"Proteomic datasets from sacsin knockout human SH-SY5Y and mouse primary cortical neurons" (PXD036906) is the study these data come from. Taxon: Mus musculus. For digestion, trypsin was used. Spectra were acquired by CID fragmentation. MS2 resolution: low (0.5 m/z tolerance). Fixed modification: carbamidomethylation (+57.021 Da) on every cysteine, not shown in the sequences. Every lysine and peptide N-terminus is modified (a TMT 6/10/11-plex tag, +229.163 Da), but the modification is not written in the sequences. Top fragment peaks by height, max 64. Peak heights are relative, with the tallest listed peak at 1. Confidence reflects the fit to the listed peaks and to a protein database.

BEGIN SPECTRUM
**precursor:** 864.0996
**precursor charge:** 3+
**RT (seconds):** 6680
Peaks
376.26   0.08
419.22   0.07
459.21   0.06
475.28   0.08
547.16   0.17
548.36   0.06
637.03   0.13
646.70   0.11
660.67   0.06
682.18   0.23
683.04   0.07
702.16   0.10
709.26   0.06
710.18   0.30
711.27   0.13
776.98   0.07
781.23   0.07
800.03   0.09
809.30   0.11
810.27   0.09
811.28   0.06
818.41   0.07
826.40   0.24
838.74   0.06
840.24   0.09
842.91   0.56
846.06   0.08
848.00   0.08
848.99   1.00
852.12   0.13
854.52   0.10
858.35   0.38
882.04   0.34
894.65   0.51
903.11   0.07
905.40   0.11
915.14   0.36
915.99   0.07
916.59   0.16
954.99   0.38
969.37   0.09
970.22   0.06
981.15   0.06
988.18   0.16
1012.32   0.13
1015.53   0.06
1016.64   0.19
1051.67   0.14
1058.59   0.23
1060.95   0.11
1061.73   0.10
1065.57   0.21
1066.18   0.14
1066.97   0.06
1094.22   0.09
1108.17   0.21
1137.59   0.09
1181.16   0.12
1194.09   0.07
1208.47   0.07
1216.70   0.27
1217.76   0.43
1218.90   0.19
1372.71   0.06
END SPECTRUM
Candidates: {"SSYDVFQLEFNDGAYNIK + a sodium ion in place of a proton (+21.982 Da) (site open)": "90%"}
Species: Mus musculus
Fragment matches: 848.99 is b12^2+, 894.65 is y6, 954.99 is y14^2+, 858.35 is parent-18^3+, 682.18 is b4, 1108.17 is b17^2+, 1051.67 is b16^2+, 1012.32 is y15^2+, 646.70 is y9^2+, 905.40 is y13^2+, 1094.22 is y16^2+, 1137.59 is y17^2+, 376.26 is y1, 683.04 is b4 M+1, 419.22 is y5^2+, 781.23 is b5